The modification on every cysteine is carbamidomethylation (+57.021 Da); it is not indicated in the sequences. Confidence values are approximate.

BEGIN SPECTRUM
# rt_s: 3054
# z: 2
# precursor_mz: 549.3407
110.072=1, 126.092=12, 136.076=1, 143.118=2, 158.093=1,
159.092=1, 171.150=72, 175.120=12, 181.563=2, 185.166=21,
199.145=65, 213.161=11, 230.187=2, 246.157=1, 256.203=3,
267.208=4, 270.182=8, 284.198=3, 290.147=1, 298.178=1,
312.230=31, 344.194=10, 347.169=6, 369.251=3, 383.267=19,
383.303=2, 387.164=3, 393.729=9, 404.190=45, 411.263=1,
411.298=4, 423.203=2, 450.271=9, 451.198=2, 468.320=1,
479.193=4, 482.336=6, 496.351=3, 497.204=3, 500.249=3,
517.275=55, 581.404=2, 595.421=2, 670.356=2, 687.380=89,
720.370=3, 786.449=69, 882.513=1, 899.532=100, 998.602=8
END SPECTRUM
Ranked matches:
  VVLVK[Acetyl]LGGDR [0.99]
Modified residues: acetylation on K5
Chemical formula: C49H88N14O14
Theoretical neutral mass: 1096.6604 Da
Precursor mass error: +5.8 ppm
Share of listed intensity explained: 95%
Bond coverage: 9 of 9
Organism: Saccharomyces cerevisiae
Residues whose order the peaks leave open: none
Fragment ions: 126.092 (immonium K(ac)-NH3); 143.118 (immonium K(ac)); 158.093 (y1-NH3); 171.150 (a2); 175.120 (y1); 185.166 (int(VL-CO)); 199.145 (b2); 213.161 (int(VL)); 256.203 (int(K[Acetyl]L-CO)); 270.182 (int(VK[Acetyl])); 284.198 (int(K[Acetyl]L)); 290.147 (y2); 312.230 (b3); 344.194 (y6^2); 347.169 (y3); 383.267 (int(LVK[Acetyl])); 383.303 (a4); 387.164 (y4-NH3); 393.729 (y7^2); 404.190 (y4); 411.298 (b4); 450.271 (y8^2); 482.336 (int(VLVK[Acetyl])); 496.351 (int(LVK[Acetyl]L)); 500.249 (y5-NH3); 517.275 (y5); 581.404 (b5); 670.356 (y6-NH3); 687.380 (y6); 786.449 (y7); 882.513 (y8-NH3); 899.532 (y8); 998.602 (y9)

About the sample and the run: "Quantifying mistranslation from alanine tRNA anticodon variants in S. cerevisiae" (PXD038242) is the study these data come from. Source species: Saccharomyces cerevisiae. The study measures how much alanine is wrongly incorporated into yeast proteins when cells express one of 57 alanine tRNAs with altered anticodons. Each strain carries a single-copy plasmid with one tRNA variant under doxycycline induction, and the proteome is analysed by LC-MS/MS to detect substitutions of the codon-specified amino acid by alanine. Experimental condition: material: cells; medium: medium lacking leucine and uracil. Proteolysis was carried out with trypsin. The instrument in this experiment was Orbitrap Eclipse; ions were fragmented by HCD.